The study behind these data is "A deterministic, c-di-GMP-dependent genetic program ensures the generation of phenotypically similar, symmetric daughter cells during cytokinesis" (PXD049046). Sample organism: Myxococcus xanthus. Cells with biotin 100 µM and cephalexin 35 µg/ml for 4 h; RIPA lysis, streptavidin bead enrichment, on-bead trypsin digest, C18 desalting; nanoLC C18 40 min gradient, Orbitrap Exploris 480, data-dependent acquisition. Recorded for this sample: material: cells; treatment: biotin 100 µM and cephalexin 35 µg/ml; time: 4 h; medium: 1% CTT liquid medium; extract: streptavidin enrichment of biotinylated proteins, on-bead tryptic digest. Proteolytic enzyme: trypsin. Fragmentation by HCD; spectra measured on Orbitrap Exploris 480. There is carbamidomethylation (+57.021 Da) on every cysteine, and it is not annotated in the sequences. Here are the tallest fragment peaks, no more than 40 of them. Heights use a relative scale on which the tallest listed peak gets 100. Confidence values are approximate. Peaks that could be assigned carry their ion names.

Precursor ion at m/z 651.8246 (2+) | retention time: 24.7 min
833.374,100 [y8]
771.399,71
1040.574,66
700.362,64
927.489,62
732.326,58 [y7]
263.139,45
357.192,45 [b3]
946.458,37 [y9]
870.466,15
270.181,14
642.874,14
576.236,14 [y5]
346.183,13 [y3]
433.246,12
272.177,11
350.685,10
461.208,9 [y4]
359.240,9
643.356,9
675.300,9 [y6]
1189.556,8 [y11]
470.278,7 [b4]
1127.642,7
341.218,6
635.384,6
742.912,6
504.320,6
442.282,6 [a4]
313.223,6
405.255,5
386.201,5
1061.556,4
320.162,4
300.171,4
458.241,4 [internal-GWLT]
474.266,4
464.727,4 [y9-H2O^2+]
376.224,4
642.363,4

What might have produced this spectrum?
LGWLTGVDDNGR [0.99]
Probably mixed in: YVLGVAPEDLAR (2+), giving 263.14 is b2; 359.24 is y3; 376.22 is b3; 433.25 is b4; 474.27 is y4; 700.36 is y6; 771.40 is y7; 870.47 is y8; 927.49 is y9; 1040.57 is y10